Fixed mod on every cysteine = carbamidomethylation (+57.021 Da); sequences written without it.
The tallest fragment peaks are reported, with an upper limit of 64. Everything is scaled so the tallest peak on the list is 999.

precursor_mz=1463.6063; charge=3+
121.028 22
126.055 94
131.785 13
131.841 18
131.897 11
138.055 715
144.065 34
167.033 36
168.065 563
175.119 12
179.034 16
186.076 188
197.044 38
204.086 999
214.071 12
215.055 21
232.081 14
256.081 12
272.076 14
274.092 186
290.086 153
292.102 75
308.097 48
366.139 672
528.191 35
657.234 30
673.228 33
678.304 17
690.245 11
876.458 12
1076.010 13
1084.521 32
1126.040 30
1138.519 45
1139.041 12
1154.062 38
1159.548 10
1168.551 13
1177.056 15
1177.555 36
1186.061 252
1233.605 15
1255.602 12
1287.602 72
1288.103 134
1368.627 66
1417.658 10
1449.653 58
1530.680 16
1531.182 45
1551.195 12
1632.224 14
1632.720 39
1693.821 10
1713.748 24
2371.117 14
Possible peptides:
1) YKGTAGNALM[+15.9949]DGASQLVGEN[+2220.7674]R | 90%
Molecular formula: C173H282N34O95S
Theoretical neutral mass: 4387.8001 Da
Mass error: -0.7 ppm
Backbone bonds with an ion: 4 of 20
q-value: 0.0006
Protein: Fibrinogen beta chain (Fgb, Q8K0E8)
Location: 365-385
Protein's organism: Mus musculus
Measured neutral mass: 4387.797 Da
Order taken from the database: Y1-L9, M10-D11, G12-V17, G18-N20
Interpreted peaks: 138.055 -> oxonium HexNAc fragment, 144.065 -> oxonium HexNAc fragment, 168.065 -> oxonium HexNAc-2H2O, 175.119 -> y1, 186.076 -> oxonium HexNAc-H2O, 204.086 -> oxonium HexNAc, 274.092 -> oxonium NeuAc-H2O, 290.086 -> oxonium NeuGc-H2O, 292.102 -> oxonium NeuAc, 308.097 -> oxonium NeuGc, 366.139 -> oxonium HexHexNAc, 528.191 -> oxonium Hex2HexNAc, 657.234 -> oxonium HexHexNAcNeuAc, 876.458 -> b9, 1084.521 -> Y0++, 1138.519 -> b11, 1186.061 -> Y1++, 1287.602 -> Y2++, 1288.103 -> Y2++ M+1, 1368.627 -> Y3++, 1449.653 -> Y4++, 1530.680 -> Y5++, 1531.182 -> Y5++ M+1, 1693.821 -> b17, 2371.117 -> Y1

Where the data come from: Source organism: Mus musculus. Proteins from plasma digested with trypsin, peptides fractionated offline (Dionex Ultimate 3000), separated by Easy-nLC 1200 and measured on Orbitrap Exploris 480 or Q Exactive HF; DDA library runs, DIA for samples. Conditions of this sample: material: blood plasma. Enzyme: trypsin. Fragmentation: HCD.